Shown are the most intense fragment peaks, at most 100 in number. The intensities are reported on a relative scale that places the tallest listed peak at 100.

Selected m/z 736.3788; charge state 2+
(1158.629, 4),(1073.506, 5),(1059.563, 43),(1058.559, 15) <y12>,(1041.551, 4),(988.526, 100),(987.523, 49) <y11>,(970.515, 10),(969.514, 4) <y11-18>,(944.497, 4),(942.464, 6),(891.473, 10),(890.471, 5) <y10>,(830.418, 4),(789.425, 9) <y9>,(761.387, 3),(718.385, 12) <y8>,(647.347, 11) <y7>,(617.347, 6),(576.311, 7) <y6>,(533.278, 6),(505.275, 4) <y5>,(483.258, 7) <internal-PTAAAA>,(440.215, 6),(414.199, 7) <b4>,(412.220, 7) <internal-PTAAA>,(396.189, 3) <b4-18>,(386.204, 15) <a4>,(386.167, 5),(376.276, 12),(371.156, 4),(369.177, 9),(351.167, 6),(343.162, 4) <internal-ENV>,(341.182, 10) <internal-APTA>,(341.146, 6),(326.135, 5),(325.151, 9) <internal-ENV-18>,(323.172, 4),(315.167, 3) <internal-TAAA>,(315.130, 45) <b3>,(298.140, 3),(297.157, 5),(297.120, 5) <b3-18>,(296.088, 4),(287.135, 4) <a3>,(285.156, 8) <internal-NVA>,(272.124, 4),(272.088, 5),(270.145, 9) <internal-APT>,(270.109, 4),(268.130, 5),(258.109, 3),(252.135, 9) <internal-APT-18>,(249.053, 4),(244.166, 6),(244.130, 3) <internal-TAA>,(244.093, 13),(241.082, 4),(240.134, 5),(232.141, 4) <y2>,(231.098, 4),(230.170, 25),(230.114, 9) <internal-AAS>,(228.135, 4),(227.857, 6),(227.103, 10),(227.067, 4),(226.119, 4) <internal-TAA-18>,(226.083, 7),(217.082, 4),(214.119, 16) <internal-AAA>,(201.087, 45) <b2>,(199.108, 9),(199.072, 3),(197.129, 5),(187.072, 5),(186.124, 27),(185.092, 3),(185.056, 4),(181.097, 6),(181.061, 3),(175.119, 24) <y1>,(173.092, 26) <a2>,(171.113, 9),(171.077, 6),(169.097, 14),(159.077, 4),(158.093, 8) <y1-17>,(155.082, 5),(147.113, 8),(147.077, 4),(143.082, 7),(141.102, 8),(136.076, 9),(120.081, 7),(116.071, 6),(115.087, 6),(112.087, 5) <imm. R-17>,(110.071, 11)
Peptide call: AENVAPTAAAASSVGR (almost certain)
Formula: C60H102N20O23; Mass error: +0.3 ppm; Matched intensity: 42%; Bond coverage: 12 of 15; Source protein: Cullin-4A (Cul4, Q5BI50); Residues: 29-44; Species: Drosophila melanogaster; Precursor neutral mass: 1470.743 Da; Stretches of unproven order: A1-E2, S12-V14

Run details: The specimen is from Drosophila melanogaster. The sample: extract: iPOND streptavidin pull-down of EdU-labelled nascent chromatin; multiplexed conditions: EdU pulse and thymidine chase replicates. Digestion of the proteins employed trypsin. Fragmentation mode: HCD.